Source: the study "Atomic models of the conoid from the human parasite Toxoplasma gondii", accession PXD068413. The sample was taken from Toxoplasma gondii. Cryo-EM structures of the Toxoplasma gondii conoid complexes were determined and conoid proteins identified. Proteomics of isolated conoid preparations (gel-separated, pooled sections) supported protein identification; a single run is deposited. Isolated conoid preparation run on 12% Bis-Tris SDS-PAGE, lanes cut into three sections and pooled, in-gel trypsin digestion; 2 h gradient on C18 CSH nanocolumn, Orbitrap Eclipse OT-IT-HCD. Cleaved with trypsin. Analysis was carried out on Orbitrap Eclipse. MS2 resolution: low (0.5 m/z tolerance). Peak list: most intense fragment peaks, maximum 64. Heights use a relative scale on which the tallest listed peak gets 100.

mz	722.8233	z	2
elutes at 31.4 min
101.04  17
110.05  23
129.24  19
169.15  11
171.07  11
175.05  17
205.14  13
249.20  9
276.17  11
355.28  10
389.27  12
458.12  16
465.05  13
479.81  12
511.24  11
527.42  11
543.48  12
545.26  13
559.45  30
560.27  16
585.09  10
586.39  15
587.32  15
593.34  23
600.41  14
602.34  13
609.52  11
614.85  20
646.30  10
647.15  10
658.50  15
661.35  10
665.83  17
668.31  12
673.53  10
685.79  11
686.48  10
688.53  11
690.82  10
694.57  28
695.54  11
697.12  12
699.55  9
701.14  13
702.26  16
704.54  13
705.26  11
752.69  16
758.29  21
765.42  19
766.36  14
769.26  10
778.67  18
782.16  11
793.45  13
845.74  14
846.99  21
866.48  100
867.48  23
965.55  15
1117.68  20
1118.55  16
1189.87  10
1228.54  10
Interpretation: GFDC[+57.0215]VTATSTETR, 0.99
Modified residues: carbamidomethylation on C4
Elemental formula: C58H93N17O24S
Calculated monoisotopic mass: 1443.6300 Da
Precursor mass error: +1.4 ppm
Intensity explained: 25%
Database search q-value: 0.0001
Protein: CDP-diacylglycerol--glycerol-3-phosphate 3-phosphatidyltransferase (TGME49_246530, S8G043)
Position in protein: 387-399
Species: Toxoplasma gondii
Labelled peaks:
mz,ion
866.48,y8
694.57,y12 2+ or y6
593.34,y5
867.48,y8 M+1
765.42,y7
175.05,y1
965.55,y9
205.14,b2
276.17,y2